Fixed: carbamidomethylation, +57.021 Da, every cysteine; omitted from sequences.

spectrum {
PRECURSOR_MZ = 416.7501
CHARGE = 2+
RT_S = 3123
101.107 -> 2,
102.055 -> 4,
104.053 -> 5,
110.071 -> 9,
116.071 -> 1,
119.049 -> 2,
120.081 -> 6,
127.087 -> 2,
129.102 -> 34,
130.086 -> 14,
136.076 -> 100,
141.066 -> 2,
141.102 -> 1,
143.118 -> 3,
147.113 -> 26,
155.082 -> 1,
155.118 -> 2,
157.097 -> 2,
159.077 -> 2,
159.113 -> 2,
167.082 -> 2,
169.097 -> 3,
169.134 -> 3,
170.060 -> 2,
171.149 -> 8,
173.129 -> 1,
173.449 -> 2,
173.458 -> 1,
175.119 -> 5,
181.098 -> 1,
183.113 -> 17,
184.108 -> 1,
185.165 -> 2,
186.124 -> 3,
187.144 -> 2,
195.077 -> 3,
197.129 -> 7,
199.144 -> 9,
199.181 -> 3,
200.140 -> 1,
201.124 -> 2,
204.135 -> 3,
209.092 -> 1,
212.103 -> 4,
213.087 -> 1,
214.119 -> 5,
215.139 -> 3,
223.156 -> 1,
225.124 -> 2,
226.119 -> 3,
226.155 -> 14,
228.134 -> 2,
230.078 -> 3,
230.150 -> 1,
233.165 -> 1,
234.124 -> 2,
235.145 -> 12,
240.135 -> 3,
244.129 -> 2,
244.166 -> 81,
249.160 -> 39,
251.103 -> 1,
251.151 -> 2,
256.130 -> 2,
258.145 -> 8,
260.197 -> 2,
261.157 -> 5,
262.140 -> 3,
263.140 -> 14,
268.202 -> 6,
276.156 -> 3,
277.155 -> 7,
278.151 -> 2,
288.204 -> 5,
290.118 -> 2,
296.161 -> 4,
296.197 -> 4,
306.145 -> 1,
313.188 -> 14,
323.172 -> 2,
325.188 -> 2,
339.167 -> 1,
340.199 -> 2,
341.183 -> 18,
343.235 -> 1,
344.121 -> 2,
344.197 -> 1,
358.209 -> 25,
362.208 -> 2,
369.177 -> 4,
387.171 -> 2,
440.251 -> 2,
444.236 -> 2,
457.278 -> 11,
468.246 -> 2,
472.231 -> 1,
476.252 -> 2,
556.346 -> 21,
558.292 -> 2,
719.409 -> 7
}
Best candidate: LYVVNPK
Confidence: 99%
Alternative assignments: nothing close
PTMs: none | Chemical formula: C40H65N9O10 | Precursor mass error: +0.2 ppm | Explained intensity: 70% | Bonds covered: 6 of 6 | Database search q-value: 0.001
Peak identities:
- immonium K, 101.107
- y1-H2O, 129.102
- y1-NH3, 130.086
- immonium Y, 136.076
- y1, 147.113
- internal VV-CO, 171.149
- internal NP-CO, 184.108
- internal VN-CO, 186.124
- internal VV, 199.144
- internal NP, 212.103
- internal VN, 214.119
- y2-H2O, 226.155
- internal YV-CO, 235.145
- y2, 244.166
- a2, 249.160
- internal YV, 263.140
- b2, 277.155
- internal VVN, 313.188
- y3-H2O, 340.199
- y3-NH3, 341.183
- y3, 358.209
- internal YVV, 362.208
- y4-NH3, 440.251
- y4, 457.278
- internal YVVN, 476.252
- y5, 556.346
- y6, 719.409

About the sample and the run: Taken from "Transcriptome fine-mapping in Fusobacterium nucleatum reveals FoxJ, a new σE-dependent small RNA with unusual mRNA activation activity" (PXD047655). The sample is from Fusobacterium nucleatum subsp. nucleatum ATCC 23726. Peptides were produced with trypsin as the protease. Acquisition: HCD on Orbitrap Fusion.